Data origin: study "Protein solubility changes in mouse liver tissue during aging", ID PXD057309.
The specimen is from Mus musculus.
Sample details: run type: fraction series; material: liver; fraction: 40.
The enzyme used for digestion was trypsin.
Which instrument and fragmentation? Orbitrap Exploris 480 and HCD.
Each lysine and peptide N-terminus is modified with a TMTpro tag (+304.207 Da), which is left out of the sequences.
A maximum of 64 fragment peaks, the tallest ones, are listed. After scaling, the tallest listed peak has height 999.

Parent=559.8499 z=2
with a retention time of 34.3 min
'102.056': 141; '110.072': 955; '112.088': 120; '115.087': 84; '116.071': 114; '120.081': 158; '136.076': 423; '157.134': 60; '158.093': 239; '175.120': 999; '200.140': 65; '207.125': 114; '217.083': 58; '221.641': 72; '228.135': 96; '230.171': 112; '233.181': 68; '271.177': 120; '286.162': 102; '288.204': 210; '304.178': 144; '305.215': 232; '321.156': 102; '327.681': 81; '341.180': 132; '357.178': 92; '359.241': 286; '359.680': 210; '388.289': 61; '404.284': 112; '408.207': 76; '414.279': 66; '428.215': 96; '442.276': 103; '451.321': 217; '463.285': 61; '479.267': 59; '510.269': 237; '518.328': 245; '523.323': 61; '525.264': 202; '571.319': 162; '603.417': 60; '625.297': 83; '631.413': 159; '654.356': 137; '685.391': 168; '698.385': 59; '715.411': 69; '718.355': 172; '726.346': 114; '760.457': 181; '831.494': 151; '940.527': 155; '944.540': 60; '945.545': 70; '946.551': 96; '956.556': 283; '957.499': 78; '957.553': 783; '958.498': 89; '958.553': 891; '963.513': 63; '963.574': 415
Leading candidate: VNLEAIR (0.85) / VNIEALR (0.15)
PTMs: only the fixed ones; Molecular formula: C43[13C]7H88N12[15N]2O14; Cleavages seen: 6 of 6; Neutral mass: 1117.685 Da
What each peak is (top candidate): y1 at 175.120 | y2 at 288.204 | y3 at 359.241 | y6 at 715.411 | b1 at 404.284 | b2 at 518.328 | b3 at 631.413 | b4 at 760.457 | b5 at 831.494 | y1-NH3 at 158.093 | y2-NH3 at 271.177 | y6-NH3 at 698.385 | a3 at 603.417 | NLE internal at 357.178 | NLEA internal at 428.215 | E immonium at 102.056 | R-NH3 immonium at 112.088 | tag ion at 305.215